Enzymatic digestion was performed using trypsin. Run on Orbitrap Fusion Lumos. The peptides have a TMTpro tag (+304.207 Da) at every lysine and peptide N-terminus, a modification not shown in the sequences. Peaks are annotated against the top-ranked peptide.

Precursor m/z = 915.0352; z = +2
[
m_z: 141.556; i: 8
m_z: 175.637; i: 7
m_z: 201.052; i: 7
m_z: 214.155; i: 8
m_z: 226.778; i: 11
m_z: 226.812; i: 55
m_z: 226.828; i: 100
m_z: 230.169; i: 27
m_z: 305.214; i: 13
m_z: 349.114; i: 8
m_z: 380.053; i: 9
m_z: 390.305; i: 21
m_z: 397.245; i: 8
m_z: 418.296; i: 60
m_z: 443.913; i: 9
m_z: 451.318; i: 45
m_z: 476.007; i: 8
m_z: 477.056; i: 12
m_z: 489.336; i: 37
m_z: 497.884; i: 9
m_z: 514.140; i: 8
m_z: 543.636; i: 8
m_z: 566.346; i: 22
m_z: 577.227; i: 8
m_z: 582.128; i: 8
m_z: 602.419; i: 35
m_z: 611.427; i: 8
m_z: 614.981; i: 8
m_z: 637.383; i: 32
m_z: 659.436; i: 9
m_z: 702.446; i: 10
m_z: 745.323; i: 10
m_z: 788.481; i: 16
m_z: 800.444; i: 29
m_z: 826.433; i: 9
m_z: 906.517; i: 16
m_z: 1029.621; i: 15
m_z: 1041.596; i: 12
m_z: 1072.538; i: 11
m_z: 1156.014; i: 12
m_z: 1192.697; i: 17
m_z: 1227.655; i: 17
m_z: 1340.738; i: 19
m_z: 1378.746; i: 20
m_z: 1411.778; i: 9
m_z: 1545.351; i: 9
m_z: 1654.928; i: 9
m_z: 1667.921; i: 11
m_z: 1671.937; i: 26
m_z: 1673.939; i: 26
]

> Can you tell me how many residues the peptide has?
Peptide length = 11 residues.

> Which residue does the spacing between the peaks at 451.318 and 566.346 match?
Difference 115.028, in line with aspartate (D) (residue mass 115.027).

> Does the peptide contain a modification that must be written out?
No modification to report.

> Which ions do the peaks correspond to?
451.318 -> y1 +K | 566.346 -> y2 +D | 637.383 -> y3 +A | 800.444 -> y4 +Y | 1041.596 -> y6 +QL | 1227.655 -> y8 +GE | 1340.738 -> y9 +L | 1411.778 -> y10 +A | 418.296 -> b1 +L | 489.336 -> b2 +A | 602.419 -> b3 +L | 659.436 -> b4 +G | 788.481 -> b5 +E | 1029.621 -> b7 +QL | 1192.697 -> b8 +Y | 1378.746 -> b10 +AD | 390.305 -> a1 | 906.517 -> p-NH3++ | 305.214 -> cleaved tag

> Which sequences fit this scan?
LALGEQLYADK (0.99)